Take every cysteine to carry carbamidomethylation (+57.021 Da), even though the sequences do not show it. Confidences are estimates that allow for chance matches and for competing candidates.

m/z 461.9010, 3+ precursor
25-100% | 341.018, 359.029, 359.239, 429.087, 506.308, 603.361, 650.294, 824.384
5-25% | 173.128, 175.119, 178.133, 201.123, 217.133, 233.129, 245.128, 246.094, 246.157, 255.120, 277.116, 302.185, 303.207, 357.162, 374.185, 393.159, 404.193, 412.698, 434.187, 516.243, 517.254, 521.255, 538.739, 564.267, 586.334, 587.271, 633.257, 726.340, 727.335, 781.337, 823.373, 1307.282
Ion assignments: [(175.119, "y1"), (217.133, "PF-CO internal"), (245.128, "PF internal"), (246.157, "y2"), (277.116, "FE internal"), (302.185, "y5^2"), (357.162, "b3-NH3"), (359.239, "y3"), (374.185, "b3"), (393.159, "NMF internal"), (506.308, "y4"), (521.255, "b4"), (586.334, "y5-NH3"), (603.361, "y5"), (650.294, "b5"), (781.337, "b6")]
Putative peptide: KNMFEMPFLAR
Est. probability: 99%
Alternatives: none close
Mods: none | Chemical formula: C63H98N16O15S2 | Calculated mass: 1382.6839 Da | Mass error: -2.0 ppm | Bonds covered: 8 of 10

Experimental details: The analysed material came from Mustela nigripes. Sample details: material: semen (pooled by diet group); method: C18 nanoLC 60 min, Orbitrap Exploris 480, data-dependent acquisition. The digestion used trypsin.